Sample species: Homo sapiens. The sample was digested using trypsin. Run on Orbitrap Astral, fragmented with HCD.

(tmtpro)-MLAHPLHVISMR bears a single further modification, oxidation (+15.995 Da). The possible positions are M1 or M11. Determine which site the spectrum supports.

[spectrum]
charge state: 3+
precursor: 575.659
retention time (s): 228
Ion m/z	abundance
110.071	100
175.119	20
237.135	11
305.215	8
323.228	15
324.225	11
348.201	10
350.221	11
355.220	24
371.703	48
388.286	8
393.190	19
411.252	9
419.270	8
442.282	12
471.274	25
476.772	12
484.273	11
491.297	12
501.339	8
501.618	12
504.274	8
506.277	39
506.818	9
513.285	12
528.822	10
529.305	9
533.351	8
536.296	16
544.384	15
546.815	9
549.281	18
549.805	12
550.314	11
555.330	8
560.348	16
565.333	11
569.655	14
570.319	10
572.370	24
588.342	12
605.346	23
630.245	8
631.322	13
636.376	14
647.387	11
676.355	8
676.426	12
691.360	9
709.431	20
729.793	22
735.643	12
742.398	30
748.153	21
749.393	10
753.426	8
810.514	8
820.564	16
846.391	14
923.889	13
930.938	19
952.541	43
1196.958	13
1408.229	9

A modification at M1 accounts for y6++ at 371.703, y4+ at 506.277 and y8+ at 952.541, whereas one at M11 does not. Answer: M1 ((tmtpro)-M(ox)LAHPLHVISMR).

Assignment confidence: 99%
What each peak is: H immonium = 110.071, y1+ = 175.119, whole tag = 305.215, HPL internal = 348.201, y6++ = 371.703, y3+ = 393.190, y8++ = 476.772, y4+ = 506.277, y9-H2O++ = 536.296, b2+ = 565.333, precursor-H2O+++ = 569.655, b3-CH4SO+ = 572.370, y5+ = 605.346, b3+ = 636.376, PLHVIS internal = 647.387, b4-CH4SO+ = 709.431, y6+ = 742.398, y8+ = 952.541